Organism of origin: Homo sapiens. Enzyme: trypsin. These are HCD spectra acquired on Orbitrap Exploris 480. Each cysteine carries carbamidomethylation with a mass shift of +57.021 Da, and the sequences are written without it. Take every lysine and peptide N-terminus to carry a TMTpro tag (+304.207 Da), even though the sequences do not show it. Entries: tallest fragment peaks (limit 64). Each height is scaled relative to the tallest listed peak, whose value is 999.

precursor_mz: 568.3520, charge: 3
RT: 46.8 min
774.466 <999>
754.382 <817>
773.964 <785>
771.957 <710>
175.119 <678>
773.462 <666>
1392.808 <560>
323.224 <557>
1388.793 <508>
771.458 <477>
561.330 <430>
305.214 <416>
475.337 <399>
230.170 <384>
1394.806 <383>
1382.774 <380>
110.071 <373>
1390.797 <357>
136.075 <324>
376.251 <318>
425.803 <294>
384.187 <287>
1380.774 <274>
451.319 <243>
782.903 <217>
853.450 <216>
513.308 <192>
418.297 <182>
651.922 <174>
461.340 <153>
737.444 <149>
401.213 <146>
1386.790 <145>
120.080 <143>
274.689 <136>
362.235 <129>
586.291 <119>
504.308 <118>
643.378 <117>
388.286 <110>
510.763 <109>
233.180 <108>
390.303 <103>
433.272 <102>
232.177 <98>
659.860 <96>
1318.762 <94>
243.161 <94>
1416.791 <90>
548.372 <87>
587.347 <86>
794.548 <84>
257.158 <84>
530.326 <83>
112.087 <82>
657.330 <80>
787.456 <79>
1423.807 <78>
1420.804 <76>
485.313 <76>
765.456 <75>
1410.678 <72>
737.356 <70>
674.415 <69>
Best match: LKVPAGQPER
Confidence: 0.99
Modifications: only the fixed ones
Error: -2.6 ppm
Matched intensity: 26%
Protein: Ubiquitin-like modifier-activating enzyme 7 (UBA7, P41226)
Protein positions: 917-926
Protein's organism: Homo sapiens
Stretches of unproven order: G6-Q7, P8-E9
Annotation: 175.119 is y(1), 401.213 is y(3), 586.291 is y(5), 657.330 is y(6), 754.382 is y(7), 853.450 is y(8), 643.378 is y(9)++, 418.297 is b(1), 425.803 is b(2)++, 475.337 is b(3)++, 651.922 is b(7)++, 384.187 is y(3)-NH3, 737.356 is y(7)-NH3, 390.303 is a(1), 112.087 is immonium R-NH3, 305.214 is cleaved tag